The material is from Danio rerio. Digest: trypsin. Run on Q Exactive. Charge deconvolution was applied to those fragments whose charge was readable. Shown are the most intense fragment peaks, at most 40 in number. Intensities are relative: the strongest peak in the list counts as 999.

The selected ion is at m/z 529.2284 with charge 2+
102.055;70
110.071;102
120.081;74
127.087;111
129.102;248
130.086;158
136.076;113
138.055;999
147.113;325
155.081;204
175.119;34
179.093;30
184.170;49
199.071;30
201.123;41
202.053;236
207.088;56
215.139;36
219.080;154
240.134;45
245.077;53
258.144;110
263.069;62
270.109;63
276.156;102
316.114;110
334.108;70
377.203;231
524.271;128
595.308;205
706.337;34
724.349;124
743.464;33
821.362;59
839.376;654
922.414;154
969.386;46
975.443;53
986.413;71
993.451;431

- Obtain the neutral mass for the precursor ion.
  Applying (m/z − 1.00728) × 2 yields 1056.442 Da.

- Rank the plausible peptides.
    AM[Oxidation]DEAFTEK: high, 99%

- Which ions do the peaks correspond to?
  102.055 Imm-E, 120.081 Imm-F, 129.102 y1-H2O, 130.086 y1-NH3, 147.113 y1, 155.081 b2-CH4SO, 219.080 b2, 245.077 internal DE, 258.144 y2-H2O, 263.069 internal M[Oxidation]D, 270.109 b3-CH4SO, 276.156 y2, 316.114 internal DEA, 334.108 b3, 377.203 y3, 524.271 y4, 595.308 y5, 706.337 y6-H2O, 724.349 y6, 821.362 y7-H2O, 839.376 y7, 922.414 y8-CH4SO, 969.386 y8-NH3, 986.413 y8

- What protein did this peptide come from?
  Matn3a protein (matn3a, Q68EK6), residues 150 to 158.

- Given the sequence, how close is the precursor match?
  The expected m/z is 529.2290, making the error -1.1 ppm.